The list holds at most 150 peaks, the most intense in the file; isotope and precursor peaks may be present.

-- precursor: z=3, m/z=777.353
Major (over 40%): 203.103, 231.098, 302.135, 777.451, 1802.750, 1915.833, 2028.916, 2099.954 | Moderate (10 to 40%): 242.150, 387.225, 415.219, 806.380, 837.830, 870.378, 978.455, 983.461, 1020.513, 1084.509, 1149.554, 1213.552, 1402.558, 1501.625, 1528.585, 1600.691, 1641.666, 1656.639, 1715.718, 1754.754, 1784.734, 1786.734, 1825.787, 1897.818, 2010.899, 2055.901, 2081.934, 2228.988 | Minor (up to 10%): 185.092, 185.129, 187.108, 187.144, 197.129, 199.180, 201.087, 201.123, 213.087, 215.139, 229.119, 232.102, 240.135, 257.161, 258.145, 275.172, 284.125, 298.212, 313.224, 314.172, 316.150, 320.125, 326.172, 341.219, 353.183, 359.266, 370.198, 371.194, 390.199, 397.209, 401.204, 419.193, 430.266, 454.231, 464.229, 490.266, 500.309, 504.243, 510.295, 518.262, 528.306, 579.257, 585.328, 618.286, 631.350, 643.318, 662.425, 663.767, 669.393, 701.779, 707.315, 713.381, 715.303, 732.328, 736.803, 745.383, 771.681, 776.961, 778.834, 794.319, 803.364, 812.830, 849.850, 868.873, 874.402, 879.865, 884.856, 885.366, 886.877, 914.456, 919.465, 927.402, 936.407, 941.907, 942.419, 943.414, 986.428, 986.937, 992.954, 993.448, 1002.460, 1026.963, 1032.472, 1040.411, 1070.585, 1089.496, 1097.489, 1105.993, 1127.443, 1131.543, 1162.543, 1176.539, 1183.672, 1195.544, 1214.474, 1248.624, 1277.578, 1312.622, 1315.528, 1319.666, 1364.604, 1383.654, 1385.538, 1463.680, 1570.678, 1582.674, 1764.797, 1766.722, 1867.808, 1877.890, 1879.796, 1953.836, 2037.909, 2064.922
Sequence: no confident match

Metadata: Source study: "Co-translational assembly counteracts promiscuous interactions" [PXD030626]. Species of origin: Saccharomyces cerevisiae. Recorded for this sample: material: affinity pull-down eluate. Protein digestion was performed with trypsin. The experiment used Orbitrap Fusion Lumos as its mass spectrometer. Charge deconvolution was applied to those fragments whose charge was readable.